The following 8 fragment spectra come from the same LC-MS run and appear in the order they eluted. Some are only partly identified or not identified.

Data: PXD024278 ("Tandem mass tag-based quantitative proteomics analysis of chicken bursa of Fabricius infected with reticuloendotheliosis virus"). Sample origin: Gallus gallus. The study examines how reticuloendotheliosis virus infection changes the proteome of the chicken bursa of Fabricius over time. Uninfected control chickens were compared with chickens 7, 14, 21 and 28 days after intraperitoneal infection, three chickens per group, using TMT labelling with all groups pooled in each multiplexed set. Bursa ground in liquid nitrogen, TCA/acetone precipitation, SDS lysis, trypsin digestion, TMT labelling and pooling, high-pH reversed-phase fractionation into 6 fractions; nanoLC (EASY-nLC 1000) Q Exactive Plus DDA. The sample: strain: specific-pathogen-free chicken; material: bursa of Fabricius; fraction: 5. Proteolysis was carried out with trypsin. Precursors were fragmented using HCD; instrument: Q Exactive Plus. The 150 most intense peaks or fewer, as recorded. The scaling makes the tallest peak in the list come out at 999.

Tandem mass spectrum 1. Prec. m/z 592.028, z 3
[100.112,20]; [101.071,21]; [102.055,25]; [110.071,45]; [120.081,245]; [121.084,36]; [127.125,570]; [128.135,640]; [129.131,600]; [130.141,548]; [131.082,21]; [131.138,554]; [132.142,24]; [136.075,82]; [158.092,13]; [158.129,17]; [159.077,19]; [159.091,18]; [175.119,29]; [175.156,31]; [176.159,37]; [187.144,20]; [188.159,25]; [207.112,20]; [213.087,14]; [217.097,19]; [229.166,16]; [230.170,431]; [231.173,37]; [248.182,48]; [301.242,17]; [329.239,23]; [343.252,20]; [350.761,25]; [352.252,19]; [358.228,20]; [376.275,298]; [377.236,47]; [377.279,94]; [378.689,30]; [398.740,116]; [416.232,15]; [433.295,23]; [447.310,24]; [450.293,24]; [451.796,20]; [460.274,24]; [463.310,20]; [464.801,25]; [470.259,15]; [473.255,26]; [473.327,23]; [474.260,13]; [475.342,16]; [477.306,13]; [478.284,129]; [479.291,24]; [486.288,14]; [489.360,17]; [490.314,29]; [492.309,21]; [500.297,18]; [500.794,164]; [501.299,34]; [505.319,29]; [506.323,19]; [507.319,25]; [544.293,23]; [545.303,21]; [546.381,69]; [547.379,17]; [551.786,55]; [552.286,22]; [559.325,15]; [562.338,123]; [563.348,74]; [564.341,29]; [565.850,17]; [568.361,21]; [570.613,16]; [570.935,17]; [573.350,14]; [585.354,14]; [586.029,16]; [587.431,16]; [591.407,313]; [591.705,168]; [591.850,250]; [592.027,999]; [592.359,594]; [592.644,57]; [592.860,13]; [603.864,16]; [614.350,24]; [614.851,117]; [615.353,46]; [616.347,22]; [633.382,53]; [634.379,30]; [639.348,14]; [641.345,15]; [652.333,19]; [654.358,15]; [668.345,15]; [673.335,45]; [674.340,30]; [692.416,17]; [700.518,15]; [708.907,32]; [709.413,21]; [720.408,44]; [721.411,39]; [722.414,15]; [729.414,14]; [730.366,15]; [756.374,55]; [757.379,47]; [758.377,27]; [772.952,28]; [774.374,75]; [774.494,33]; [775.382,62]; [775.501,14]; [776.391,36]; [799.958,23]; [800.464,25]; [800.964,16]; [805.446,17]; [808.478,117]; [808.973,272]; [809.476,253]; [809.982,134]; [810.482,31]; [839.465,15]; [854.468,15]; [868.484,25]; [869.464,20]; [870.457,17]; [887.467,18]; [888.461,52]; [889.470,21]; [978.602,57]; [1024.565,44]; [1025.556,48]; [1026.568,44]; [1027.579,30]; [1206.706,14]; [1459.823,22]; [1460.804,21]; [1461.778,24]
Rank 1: [TMT6plex]-K[TMT6plex]LYDIDVAK[TMT6plex] with a sodium ion in place of a proton (+21.982 Da); the site is not settled
Estimated confidence: 90%
Labelled peaks: 127.125 (reporter ion), 128.135 (reporter ion), 129.131 (reporter ion), 130.141 (reporter ion), 131.138 (reporter ion), 132.142 (reporter ion isotope), 136.075 (immonium Y), 230.170 (cleaved tag), 231.173 (cleaved tag isotope), 350.761 (b2 2+), 376.275 (y1), 377.279 (y1 isotope), 447.310 (y2), 500.794 (b4 2+), 501.299 (b4 2+ isotope), 546.381 (y3), 547.379 (y3 isotope), 586.029 (prec-H2O 3+), 587.431 (b1), 592.027 (prec 3+), 592.359 (prec 3+ isotope), 614.851 (b6 2+), 615.353 (b6 2+ isotope), 700.518 (b2), 774.494 (y5), 775.501 (y5 isotope)

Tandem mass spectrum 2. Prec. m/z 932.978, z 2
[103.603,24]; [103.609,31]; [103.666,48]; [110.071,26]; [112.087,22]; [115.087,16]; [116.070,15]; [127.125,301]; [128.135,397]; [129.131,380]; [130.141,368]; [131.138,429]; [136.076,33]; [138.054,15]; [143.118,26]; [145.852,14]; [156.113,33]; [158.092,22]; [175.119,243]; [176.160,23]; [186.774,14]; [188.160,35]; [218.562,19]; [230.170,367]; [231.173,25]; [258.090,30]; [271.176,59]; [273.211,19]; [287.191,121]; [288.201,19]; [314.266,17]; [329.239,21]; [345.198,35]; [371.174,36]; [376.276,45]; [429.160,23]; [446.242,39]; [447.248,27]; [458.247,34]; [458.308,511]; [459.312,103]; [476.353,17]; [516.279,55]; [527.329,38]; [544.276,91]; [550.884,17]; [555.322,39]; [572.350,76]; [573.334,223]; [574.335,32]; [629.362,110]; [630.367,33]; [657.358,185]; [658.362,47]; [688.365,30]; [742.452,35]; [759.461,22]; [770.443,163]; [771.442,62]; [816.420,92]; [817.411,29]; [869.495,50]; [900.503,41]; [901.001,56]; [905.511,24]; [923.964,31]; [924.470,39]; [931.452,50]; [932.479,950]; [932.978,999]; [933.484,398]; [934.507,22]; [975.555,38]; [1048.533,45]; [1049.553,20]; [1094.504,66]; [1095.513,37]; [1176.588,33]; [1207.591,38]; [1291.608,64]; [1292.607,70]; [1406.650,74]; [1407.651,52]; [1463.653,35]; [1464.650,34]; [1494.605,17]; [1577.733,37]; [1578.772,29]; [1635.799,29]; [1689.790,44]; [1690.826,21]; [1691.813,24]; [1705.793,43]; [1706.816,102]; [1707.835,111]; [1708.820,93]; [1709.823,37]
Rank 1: [TMT6plex]-GPC[Carbamidomethyl]IIYNEDN[Deamidated]GIIR with an M+1 precursor
Estimated confidence: 85%
Other possibilities: [TMT6plex]-GPC[Carbamidomethyl]IIYN[Deamidated]EDNGIIR with an M+1 precursor (5%)
Labelled peaks (top candidate): 112.087 (immonium R-NH3), 127.125 (reporter ion), 128.135 (reporter ion), 129.131 (reporter ion), 130.141 (reporter ion), 131.138 (reporter ion), 136.076 (immonium Y), 158.092 (y1-NH3), 175.119 (y1), 230.170 (cleaved tag), 231.173 (cleaved tag isotope), 258.090 (int. PC[Carbamidomethyl]), 271.176 (y2-NH3), 287.191 (b1), 288.201 (y2), 371.174 (int. PC[Carbamidomethyl]I), 458.308 (y4), 459.312 (y4 isotope), 516.279 (a3), 544.276 (b3), 573.334 (y5), 574.335 (y5 isotope), 629.362 (a4), 630.367 (a4 isotope), 657.358 (b4), 658.362 (b4 isotope), 688.365 (y6), 770.443 (b5), 771.442 (b5 isotope), 817.411 (y7), 923.964 (prec-NH3 2+), 924.470 (prec-NH3 2+ isotope), 932.479 (prec 2+), 932.978 (prec 2+ isotope), 933.484 (prec 2+ 2nd isotope), 1094.504 (y9), 1095.513 (y9 isotope), 1176.588 (b8), 1207.591 (y10), 1291.608 (b9), 1292.607 (b9 isotope), 1406.650 (b10), 1407.651 (b10 isotope), 1463.653 (b11), 1464.650 (b11 isotope), 1577.733 (y13)

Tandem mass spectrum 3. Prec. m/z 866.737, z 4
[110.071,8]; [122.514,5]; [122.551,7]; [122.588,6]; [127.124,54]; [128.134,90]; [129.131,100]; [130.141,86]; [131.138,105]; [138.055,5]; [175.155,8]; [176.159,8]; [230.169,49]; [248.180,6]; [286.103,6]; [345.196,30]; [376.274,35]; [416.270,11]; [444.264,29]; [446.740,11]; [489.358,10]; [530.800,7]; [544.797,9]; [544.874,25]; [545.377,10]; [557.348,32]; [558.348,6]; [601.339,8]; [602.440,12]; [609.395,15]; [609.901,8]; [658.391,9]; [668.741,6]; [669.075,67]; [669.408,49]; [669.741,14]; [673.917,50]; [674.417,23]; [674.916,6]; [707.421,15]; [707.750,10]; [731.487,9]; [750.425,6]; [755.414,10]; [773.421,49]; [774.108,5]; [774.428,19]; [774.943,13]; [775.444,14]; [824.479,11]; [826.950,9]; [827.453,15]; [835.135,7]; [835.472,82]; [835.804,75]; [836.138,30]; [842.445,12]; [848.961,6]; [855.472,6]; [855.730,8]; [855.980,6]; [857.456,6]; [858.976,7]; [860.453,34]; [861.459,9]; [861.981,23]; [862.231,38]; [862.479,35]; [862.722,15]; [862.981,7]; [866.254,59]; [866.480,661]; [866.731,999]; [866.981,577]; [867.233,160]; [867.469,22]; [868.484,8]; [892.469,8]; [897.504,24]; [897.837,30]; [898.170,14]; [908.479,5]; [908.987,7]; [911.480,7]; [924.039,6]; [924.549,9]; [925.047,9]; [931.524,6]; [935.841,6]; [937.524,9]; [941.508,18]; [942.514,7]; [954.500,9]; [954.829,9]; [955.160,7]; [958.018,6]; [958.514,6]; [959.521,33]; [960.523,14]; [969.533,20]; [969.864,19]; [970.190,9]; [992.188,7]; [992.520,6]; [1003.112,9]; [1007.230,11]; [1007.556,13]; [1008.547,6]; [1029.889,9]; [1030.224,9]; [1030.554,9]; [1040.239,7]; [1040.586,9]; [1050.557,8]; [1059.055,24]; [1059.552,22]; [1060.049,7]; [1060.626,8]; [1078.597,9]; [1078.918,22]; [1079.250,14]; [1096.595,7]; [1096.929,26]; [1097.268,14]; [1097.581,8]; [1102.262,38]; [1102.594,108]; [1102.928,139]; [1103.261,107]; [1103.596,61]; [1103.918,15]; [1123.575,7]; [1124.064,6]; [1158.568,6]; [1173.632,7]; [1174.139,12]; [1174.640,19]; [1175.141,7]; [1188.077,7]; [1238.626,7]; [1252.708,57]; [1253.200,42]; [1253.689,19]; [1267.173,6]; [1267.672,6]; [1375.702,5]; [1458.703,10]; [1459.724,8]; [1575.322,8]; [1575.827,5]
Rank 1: [TMT6plex]-DVITDSVPSAEDK[TMT6plex]VSDEEK[TMT6plex]ELIK[TMT6plex] with an M+1 precursor
Estimated confidence: 99%
Labelled peaks: 127.124 (reporter ion), 128.134 (reporter ion), 129.131 (reporter ion), 130.141 (reporter ion), 131.138 (reporter ion), 230.169 (cleaved tag), 345.196 (b1), 376.274 (y1), 416.270 (a2), 444.264 (b2), 489.358 (y2), 544.874 (y5 2+), 545.377 (y5 2+ isotope), 557.348 (b3), 558.348 (b3 isotope), 602.440 (y3), 609.395 (y6 2+), 609.901 (y6 2+ isotope), 658.391 (b4), 669.075 (y11 3+), 669.408 (y11 3+ isotope), 669.741 (y11 3+ 2nd isotope), 673.917 (y7 2+), 674.417 (y7 2+ isotope), 674.916 (y7 2+ 2nd isotope), 707.421 (y12 3+), 707.750 (y12 3+ isotope), 731.487 (y4), 750.425 (y13 3+), 755.414 (b5-H2O), 773.421 (b5), 774.108 (y14 3+), 774.428 (b5 isotope), 774.943 (y9 2+), 775.444 (y9 2+ isotope), 824.479 (y10 2+), 835.472 (y16 3+), 835.804 (y16 3+ isotope), 836.138 (y16 3+ 2nd isotope), 842.445 (b6-H2O), 857.456 (int. PSAEDK[TMT6plex]), 860.453 (b6), 861.459 (b6 isotope), 861.981 (prec-H2O 4+), 862.231 (prec-NH3 4+), 862.479 (prec-NH3 4+ isotope), 862.722 (prec-NH3 4+ 2nd isotope), 862.981 (prec-NH3 4+ 3rd isotope), 866.480 (prec 4+), 866.731 (prec 4+ isotope), 866.981 (prec 4+ 2nd isotope), 867.233 (prec 4+ 3rd isotope), 868.484 (y17 3+), 897.504 (y18 3+), 897.837 (y18 3+ isotope), 898.170 (y18 3+ 2nd isotope), 908.479 (b13 2+), 908.987 (b13 2+ isotope), 911.480 (b19 3+), 931.524 (a7), 935.841 (y19 3+), 941.508 (b7-H2O), 942.514 (b7-H2O isotope), 954.500 (b20 3+), 954.829 (b20 3+ isotope), 955.160 (b20 3+ 2nd isotope), 958.018 (b14 2+), 958.514 (b14 2+ isotope), 959.521 (b7), 960.523 (b7 isotope), 969.533 (y20 3+), 969.864 (y20 3+ isotope), 970.190 (y20 3+ 2nd isotope), 992.188 (b21 3+), 992.520 (b21 3+ isotope), 1003.112 (y11 2+), 1007.230 (y21 3+), 1007.556 (y21 3+ isotope), 1029.889 (b22 3+), 1030.224 (b22 3+ isotope), 1030.554 (b22 3+ 2nd isotope), 1040.239 (y22 3+), 1050.557 (b16-NH3 2+), 1059.055 (b16 2+), 1059.552 (b16 2+ isotope), 1060.049 (b16 2+ 2nd isotope), 1060.626 (y12 2+), 1123.575 (b17 2+), 1188.077 (b18 2+), 1252.708 (y16 2+), 1253.200 (y16 2+ isotope), 1458.703 (b12)

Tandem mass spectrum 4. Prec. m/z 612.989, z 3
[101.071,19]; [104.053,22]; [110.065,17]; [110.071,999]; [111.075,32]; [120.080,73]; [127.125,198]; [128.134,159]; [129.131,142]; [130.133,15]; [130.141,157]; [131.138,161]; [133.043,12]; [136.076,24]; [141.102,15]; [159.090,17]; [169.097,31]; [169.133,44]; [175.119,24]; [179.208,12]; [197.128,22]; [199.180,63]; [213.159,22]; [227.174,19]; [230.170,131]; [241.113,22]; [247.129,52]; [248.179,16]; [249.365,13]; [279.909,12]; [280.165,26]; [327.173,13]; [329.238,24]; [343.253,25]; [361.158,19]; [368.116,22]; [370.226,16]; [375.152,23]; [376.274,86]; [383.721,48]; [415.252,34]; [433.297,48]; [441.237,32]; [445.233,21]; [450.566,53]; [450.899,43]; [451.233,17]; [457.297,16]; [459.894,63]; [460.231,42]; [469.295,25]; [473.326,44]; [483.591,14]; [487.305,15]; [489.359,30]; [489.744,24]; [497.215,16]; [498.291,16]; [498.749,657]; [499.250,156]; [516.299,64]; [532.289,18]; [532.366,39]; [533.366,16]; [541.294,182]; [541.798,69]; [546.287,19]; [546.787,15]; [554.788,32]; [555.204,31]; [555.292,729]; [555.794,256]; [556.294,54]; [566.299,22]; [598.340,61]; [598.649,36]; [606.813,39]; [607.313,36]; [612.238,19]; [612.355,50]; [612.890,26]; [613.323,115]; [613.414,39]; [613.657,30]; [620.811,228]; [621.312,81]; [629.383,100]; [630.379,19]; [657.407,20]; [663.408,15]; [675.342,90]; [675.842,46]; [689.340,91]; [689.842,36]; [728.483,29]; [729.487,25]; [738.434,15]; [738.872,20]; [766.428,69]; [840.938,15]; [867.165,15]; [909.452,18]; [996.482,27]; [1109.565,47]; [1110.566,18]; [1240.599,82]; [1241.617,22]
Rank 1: [TMT6plex]-NATLHDDLMHVIID with an M+1 precursor
Estimated confidence: 99%
Labelled peaks: 104.053 (immonium M), 110.071 (immonium H), 111.075 (immonium H isotope), 127.125 (reporter ion), 128.134 (reporter ion), 129.131 (reporter ion), 130.133 (reporter ion), 130.141 (reporter ion), 131.138 (reporter ion), 199.180 (int. II-CO), 213.159 (int. VI), 227.174 (int. II), 230.170 (cleaved tag), 247.129 (y2), 368.116 (int. HDD), 383.721 (b5 2+), 415.252 (b2), 441.237 (b6 2+), 489.744 (b7-H2O 2+), 497.215 (int. DLMH), 498.291 (b3-H2O), 498.749 (b7 2+), 499.250 (b7 2+ isotope), 516.299 (b3), 546.287 (b8-H2O 2+), 546.787 (b8-H2O 2+ isotope), 555.292 (b8 2+), 555.794 (b8 2+ isotope), 556.294 (b8 2+ 2nd isotope), 620.811 (b9 2+), 621.312 (b9 2+ isotope), 629.383 (b4), 689.340 (b10 2+), 689.842 (b10 2+ isotope), 738.872 (b11 2+), 766.428 (b5), 996.482 (b7), 1109.565 (b8), 1110.566 (b8 isotope), 1240.599 (b9)

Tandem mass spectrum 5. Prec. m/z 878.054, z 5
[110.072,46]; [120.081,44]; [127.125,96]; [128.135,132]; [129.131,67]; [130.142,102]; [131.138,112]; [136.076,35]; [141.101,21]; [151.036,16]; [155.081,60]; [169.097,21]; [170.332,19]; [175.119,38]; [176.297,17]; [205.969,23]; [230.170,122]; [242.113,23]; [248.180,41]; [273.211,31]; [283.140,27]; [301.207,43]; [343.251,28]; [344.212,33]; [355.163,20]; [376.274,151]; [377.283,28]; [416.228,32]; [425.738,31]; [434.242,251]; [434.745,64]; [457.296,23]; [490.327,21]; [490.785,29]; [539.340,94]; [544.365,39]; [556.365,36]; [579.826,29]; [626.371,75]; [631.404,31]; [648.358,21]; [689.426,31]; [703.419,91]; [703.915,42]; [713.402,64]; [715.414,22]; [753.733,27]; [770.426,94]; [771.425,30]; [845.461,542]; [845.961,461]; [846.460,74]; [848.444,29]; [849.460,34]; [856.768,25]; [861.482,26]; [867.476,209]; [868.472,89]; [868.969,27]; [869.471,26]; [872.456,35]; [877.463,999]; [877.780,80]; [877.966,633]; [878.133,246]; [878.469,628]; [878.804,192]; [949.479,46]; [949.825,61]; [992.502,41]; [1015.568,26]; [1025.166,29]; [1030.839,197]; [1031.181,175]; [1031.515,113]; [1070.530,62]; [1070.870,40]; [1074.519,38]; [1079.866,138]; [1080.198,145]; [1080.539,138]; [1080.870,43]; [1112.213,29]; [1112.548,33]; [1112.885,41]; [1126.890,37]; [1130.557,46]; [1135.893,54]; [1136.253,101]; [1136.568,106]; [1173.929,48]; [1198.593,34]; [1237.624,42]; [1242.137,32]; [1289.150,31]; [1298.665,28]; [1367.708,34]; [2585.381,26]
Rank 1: [TMT6plex]-APYVGMVTK[TMT6plex]PASEQSQDFSIHNEDFPALPGSSYK[TMT6plex] with an M+1 precursor
Estimated confidence: 85%
Labelled peaks: 110.072 (immonium H), 120.081 (immonium F), 127.125 (reporter ion), 128.135 (reporter ion), 129.131 (reporter ion), 130.142 (reporter ion), 131.138 (reporter ion), 136.076 (immonium Y), 141.101 (int. PA-CO), 155.081 (int. PG), 169.097 (int. PA), 230.170 (cleaved tag), 242.113 (int. PGS), 273.211 (a1), 301.207 (b1), 376.274 (y1), 434.242 (y6 2+), 434.745 (y6 2+ isotope), 490.785 (y7 2+), 539.340 (y2), 556.365 (int. TK[TMT6plex]P), 626.371 (y3), 648.358 (y10 2+), 703.419 (b9 2+), 703.915 (b9 2+ isotope), 713.402 (y4), 770.426 (y5), 771.425 (y5 isotope), 848.444 (b6), 849.460 (y6-H2O), 867.476 (y6), 868.472 (y6 isotope), 869.471 (y6 2nd isotope), 949.479 (b22 3+), 992.502 (b23 3+), 1030.839 (b24 3+), 1031.181 (b24 3+ isotope), 1031.515 (b24 3+ 2nd isotope), 1079.866 (b25 3+), 1080.198 (b25 3+ isotope), 1080.539 (b25 3+ 2nd isotope), 1080.870 (b25 3+ 3rd isotope), 1112.213 (b26 3+), 1112.548 (b26 3+ isotope), 1112.885 (b26 3+ 2nd isotope), 1135.893 (b27 3+), 1289.150 (b20-H2O 2+)

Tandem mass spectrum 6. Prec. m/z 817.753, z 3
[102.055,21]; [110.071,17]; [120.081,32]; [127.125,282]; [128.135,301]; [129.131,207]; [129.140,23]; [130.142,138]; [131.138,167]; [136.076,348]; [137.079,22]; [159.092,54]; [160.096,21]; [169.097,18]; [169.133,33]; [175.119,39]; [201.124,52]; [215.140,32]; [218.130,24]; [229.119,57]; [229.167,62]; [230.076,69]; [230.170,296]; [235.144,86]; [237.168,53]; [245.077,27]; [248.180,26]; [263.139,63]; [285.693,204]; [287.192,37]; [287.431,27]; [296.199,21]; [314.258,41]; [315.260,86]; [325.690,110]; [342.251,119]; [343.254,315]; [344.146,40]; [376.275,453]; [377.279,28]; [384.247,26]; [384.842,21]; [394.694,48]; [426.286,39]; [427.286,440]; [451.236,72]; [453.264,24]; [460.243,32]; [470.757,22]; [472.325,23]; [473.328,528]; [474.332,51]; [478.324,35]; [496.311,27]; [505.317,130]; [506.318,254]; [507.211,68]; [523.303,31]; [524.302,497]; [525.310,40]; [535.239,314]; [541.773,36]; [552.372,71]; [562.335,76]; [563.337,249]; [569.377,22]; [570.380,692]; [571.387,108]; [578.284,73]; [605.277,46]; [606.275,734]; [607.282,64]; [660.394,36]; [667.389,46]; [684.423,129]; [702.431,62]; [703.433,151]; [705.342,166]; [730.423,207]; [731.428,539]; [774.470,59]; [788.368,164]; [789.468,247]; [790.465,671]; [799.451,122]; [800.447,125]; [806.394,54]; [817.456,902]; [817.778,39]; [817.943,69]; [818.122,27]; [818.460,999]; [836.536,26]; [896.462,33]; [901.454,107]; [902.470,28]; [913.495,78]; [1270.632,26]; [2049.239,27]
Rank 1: [TMT6plex]-GPC[Trioxidation]AVTIYVEDINDNPPK[TMT6plex]
Estimated confidence: 90%
Labelled peaks: 102.055 (immonium E), 127.125 (reporter ion), 128.135 (reporter ion), 129.131 (reporter ion), 129.140 (reporter ion), 130.142 (reporter ion), 131.138 (reporter ion), 136.076 (immonium Y), 137.079 (immonium Y isotope), 201.124 (int. VT), 215.140 (int. TI), 229.119 (int. VE), 230.076 (int. ND), 230.170 (cleaved tag), 235.144 (int. YV-CO), 237.168 (y2 2+), 245.077 (int. ED), 263.139 (int. YV), 285.693 (y3 2+), 287.192 (b1), 344.146 (int. VED), 376.275 (y1), 377.279 (y1 isotope), 384.247 (b2), 473.328 (y2), 474.332 (y2 isotope), 507.211 (int. YVED), 535.239 (b3), 552.372 (y3-H2O), 570.380 (y3), 571.387 (y3 isotope), 578.284 (a4), 606.275 (b4), 607.282 (b4 isotope), 667.389 (y4-NH3), 684.423 (y4), 705.342 (b5), 799.451 (y5), 800.447 (y5 isotope), 806.394 (b6), 896.462 (y6-NH3), 901.454 (b7-H2O), 913.495 (y6)

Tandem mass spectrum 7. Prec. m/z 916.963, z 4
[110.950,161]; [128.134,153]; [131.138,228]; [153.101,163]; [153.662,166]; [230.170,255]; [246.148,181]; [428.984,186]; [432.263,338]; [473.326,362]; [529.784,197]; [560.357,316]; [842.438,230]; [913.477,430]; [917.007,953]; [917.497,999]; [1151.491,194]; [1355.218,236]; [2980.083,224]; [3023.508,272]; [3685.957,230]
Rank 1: [TMT6plex]-TTPPESAPQN[Deamidated]GQSPMAALMSVADTLGNAHSPK[TMT6plex]
Estimated confidence: 45%
Other possibilities: [TMT6plex]-TTPPESAPQNGQSPMAALMSVADTLGN[Deamidated]AHSPK[TMT6plex] (10%)
Labelled peaks (top candidate): 128.134 (reporter ion), 131.138 (reporter ion), 230.170 (cleaved tag), 432.263 (b2), 473.326 (y2), 560.357 (y3), 842.438 (b6), 913.477 (b7)

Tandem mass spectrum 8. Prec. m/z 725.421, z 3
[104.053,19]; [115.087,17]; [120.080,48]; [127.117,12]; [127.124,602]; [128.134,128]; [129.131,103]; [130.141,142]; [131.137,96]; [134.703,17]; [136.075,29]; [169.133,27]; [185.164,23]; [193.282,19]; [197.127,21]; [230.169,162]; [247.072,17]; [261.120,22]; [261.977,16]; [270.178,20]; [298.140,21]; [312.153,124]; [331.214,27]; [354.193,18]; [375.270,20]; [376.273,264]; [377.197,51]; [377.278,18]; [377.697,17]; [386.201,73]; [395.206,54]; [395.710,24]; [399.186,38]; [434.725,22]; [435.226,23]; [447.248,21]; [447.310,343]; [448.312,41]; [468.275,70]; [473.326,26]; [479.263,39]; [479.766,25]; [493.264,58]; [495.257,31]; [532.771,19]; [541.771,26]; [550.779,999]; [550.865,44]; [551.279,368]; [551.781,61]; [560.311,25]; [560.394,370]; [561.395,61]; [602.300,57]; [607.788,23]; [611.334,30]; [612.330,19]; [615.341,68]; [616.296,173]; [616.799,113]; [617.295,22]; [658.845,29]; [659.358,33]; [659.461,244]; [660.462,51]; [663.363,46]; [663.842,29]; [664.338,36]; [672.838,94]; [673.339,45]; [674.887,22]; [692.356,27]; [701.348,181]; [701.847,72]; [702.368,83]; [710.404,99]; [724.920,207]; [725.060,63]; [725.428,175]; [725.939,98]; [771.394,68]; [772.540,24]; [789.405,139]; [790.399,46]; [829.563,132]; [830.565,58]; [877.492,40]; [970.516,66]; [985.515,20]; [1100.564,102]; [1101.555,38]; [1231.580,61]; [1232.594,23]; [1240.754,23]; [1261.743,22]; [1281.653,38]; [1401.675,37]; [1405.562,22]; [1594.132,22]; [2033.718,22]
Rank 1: [TMT6plex]-THFSSPVDMLGIVLAK[TMT6plex] with an M+1 precursor
Estimated confidence: 99%
Labelled peaks: 104.053 (immonium M), 120.080 (immonium F), 127.124 (reporter ion), 128.134 (reporter ion), 129.131 (reporter ion), 130.141 (reporter ion), 131.137 (reporter ion), 169.133 (int. PV-CO), 197.127 (int. PV), 230.169 (cleaved tag), 247.072 (int. DM), 270.178 (int. GIV), 312.153 (int. PVD), 331.214 (b1), 376.273 (y1), 377.278 (y1 isotope), 386.201 (b5-H2O 2+), 395.206 (b5 2+), 395.710 (b5 2+ isotope), 399.186 (int. SPVD), 434.725 (b6-H2O 2+), 435.226 (b6-H2O 2+ isotope), 447.310 (y2), 448.312 (y2 isotope), 468.275 (b2), 493.264 (b7 2+), 541.771 (b8-H2O 2+), 550.779 (b8 2+), 551.279 (b8 2+ isotope), 551.781 (b8 2+ 2nd isotope), 560.394 (y3), 561.395 (y3 isotope), 615.341 (b3), 616.296 (b9 2+), 616.799 (b9 2+ isotope), 617.295 (b9 2+ 2nd isotope), 659.461 (y4), 660.462 (y4 isotope), 663.842 (b10-H2O 2+), 664.338 (b10-H2O 2+ isotope), 672.838 (b10 2+), 673.339 (b10 2+ isotope), 692.356 (b11-H2O 2+), 701.348 (b11 2+), 701.847 (b11 2+ isotope), 702.368 (b4), 771.394 (b5-H2O), 772.540 (y5), 789.405 (b5), 829.563 (y6), 830.565 (y6 isotope), 985.515 (b7), 1100.564 (b8), 1231.580 (b9), 1401.675 (b11)